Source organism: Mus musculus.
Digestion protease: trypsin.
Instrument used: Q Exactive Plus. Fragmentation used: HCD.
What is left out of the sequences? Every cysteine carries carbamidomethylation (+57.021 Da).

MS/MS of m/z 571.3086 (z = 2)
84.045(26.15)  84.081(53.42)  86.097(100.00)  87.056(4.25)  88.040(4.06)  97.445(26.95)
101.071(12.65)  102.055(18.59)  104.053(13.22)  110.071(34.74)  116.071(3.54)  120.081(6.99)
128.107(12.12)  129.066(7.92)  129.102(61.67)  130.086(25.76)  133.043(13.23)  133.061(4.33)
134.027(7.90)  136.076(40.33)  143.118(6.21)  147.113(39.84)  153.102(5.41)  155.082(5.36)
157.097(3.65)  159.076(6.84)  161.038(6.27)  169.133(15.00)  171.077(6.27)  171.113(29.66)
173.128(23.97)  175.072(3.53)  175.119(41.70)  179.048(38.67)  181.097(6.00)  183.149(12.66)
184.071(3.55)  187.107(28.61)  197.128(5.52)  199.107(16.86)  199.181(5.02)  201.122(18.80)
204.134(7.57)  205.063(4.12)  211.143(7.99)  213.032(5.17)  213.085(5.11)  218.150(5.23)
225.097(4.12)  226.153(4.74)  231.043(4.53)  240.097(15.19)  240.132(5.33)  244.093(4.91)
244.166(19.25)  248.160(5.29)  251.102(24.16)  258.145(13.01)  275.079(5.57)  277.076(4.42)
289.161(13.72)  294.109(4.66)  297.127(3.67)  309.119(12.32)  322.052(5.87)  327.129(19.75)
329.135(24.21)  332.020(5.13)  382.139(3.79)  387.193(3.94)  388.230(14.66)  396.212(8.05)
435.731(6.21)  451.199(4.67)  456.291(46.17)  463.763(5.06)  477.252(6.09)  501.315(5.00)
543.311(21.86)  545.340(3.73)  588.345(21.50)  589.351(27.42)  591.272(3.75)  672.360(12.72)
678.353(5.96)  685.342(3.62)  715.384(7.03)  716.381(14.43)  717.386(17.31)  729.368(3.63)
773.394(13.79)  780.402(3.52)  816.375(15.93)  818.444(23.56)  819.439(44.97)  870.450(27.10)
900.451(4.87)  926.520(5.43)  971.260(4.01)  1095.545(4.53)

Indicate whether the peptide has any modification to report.
None.

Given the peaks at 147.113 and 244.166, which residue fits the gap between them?
Gap: 97.053 | Match: proline (P) | Residue mass: 97.053

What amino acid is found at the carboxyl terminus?
K, that is, lysine.

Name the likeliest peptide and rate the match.
LGTPTEPTTPK
Assignment confidence: confident, 99%
Also possible: none found

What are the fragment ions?
84.045 -> E-H2O immonium | 84.081 -> K-NH3 immonium | 86.097 -> L/I immonium | 102.055 -> E immonium | 129.102 -> y1-H2O | 130.086 -> y1-NH3 | 143.118 -> a2 | 147.113 -> y1 | 153.102 -> b2-H2O | 171.113 -> b2 | 226.153 -> y2-H2O | 244.166 -> y2 | 435.731 -> y8++ | 477.252 -> y9-H2O++ | 543.311 -> y5 | 672.360 -> y6 | 678.353 -> b7-H2O | 773.394 -> y7 | 870.450 -> y8